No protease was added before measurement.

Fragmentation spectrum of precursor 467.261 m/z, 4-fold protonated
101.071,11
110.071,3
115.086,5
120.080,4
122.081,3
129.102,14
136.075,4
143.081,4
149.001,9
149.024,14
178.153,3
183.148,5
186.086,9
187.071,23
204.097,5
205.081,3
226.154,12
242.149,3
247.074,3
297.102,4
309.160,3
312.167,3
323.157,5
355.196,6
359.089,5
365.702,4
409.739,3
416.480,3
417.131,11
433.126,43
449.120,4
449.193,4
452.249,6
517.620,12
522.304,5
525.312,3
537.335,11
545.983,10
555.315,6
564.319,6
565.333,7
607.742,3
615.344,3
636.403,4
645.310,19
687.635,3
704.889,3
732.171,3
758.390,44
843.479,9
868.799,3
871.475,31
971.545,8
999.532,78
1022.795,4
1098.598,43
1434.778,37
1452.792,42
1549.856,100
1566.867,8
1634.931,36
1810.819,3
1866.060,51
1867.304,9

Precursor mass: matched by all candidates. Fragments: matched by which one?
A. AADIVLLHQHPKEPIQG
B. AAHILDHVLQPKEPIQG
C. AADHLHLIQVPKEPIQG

Option C: AADHLHLIQVPKEPIQG. Matched b and y ions by option: 5 for A, 6 for B and 10 for C.

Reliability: 99%
Peak labels:
mz,ion
101.071,immonium Q
110.071,immonium H
115.086,a2
143.081,b2
186.086,y2-H2O
187.071,y2-NH3
204.097,y2
226.154,internal PK
242.149,internal IQ
323.157,b6^2+
355.196,internal PKE
452.249,internal PKEP
565.333,internal PKEPI
645.310,b6
758.390,b7
843.479,a8
871.475,b8
971.545,a9
999.532,b9
1098.598,b10
1434.778,b13-H2O
1452.792,b13
1549.856,b14